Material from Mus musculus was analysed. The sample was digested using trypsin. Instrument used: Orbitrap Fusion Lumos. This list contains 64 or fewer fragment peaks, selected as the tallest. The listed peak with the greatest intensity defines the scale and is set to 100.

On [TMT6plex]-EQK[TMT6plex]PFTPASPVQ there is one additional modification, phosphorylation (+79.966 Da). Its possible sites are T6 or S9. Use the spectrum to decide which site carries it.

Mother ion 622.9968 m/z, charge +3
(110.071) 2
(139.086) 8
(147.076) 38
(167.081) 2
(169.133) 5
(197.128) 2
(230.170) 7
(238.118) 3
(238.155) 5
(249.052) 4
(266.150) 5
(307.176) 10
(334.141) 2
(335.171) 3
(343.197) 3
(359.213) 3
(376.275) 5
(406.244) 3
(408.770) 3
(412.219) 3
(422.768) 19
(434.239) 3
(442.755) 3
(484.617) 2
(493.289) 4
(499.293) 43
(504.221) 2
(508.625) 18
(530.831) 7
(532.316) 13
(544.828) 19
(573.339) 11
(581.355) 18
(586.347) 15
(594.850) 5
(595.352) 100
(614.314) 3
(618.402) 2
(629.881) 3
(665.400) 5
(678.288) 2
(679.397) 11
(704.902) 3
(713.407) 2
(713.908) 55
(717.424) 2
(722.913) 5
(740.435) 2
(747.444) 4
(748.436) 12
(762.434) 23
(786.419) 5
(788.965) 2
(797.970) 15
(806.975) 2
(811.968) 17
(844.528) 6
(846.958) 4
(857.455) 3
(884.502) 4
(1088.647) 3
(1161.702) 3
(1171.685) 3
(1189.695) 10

Placement on S9 fits b6^2 at 595.352, b8^2 at 679.397 and b6 at 1189.695; placement on T6 does not. Position of the modification: S9. Written out: [TMT6plex]-EQK[TMT6plex]PFTPAS[Phospho]PVQ.

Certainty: 99%
Peaks accounted for:
y1 147.076
int. PV-CO 169.133
int. PV 197.128
whole tag 230.170
y3 343.197
b1 359.213
y4-H3PO4 412.219
b3^2 422.768
b5^2 544.828
b6-H2O^2 586.347
b6^2 595.352
y6 678.288
b8^2 679.397
b9-H3PO4^2 713.908
b10-H3PO4^2 762.434
b11-H3PO4^2 811.968
b3 844.528
b5 1088.647
a6 1161.702
b6-H2O 1171.685
b6 1189.695